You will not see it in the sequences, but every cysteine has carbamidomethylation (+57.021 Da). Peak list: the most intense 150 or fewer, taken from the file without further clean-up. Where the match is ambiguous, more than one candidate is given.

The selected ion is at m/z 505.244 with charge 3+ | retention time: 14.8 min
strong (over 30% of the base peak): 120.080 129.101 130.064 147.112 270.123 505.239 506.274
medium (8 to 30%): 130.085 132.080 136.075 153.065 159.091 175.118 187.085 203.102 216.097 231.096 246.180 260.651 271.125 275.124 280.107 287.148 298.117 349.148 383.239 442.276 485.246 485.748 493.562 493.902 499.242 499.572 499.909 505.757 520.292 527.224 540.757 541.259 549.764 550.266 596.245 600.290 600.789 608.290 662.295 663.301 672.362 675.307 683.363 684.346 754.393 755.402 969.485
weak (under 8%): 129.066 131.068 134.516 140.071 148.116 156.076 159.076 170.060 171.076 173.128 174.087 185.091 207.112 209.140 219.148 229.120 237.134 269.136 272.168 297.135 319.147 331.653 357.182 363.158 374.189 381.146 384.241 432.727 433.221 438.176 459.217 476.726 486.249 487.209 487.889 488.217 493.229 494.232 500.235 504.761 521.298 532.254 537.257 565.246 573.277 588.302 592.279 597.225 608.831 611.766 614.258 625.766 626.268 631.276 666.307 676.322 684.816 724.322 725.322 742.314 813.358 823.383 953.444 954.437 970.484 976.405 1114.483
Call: QWTESQAYHHVK
Confidence in the match: high, 99%
Calculated monoisotopic mass: 1512.7110 Da | Intensity explained: 53% | Observed mass: 1512.710 Da | Order taken from the database: Q1-W2, S5-Q6
Fragment ions: 505.239 parent 3+; 129.101 y1-H2O; 147.112 y1; 383.239 y3; 754.393 y6; 600.290 y10 2+; 485.246 y8 2+; 203.102 internal TE-CO; 231.096 internal TE; 499.572 parent-H2O 3+ iso1; 600.789 y10 2+ iso1; 499.242 parent-H2O 3+; 683.363 y5; 130.085 y1-NH3; 246.180 y2; 136.075 Y immonium; 520.292 y4; 298.117 b2-NH3; 755.402 y6 iso1; 287.148 a2; 969.485 y8; 485.748 y8 2+ iso1; 549.764 y9 2+; 499.909 parent-H2O 3+ iso2; 527.224 b4-H2O; 159.091 W immonium; 540.757 y9-H2O 2+; 216.097 internal SQ; 275.124 internal HH; 675.307 b11-H2O 2+; 550.266 y9 2+ iso1; 541.259 y9-H2O 2+ iso1; 260.651 y4 2+; 614.258 b5-H2O; 970.484 y8 iso1; 742.314 b6-H2O; 384.241 y3 iso1; 237.134 internal HV; 626.268 b10-H2O 2+ iso1; 209.140 internal HV-CO; 297.135 b2-H2O; 486.249 y8 2+ iso2; 684.816 y11-NH3 2+; 148.116 y1 iso1; 433.221 y7-NH3 2+; 625.766 b10-H2O 2+; 537.257 internal YHHV; 374.189 internal HHV; 976.405 b8-H2O; 521.298 y4 iso1

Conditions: Material from Caenorhabditis elegans was analysed. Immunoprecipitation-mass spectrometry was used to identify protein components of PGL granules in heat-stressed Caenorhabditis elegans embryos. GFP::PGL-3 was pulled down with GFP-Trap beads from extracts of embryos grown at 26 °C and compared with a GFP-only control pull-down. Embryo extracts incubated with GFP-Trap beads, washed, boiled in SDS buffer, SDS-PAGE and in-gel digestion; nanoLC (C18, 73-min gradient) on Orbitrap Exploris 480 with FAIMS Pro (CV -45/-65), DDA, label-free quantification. Conditions of this sample: material: embryos; treatment: heat stress (26 °C); extract: GFP-Trap immunoprecipitation. The proteins had been digested by trypsin. The mass spectrometer used was Orbitrap Exploris 480, with HCD as the fragmentation method.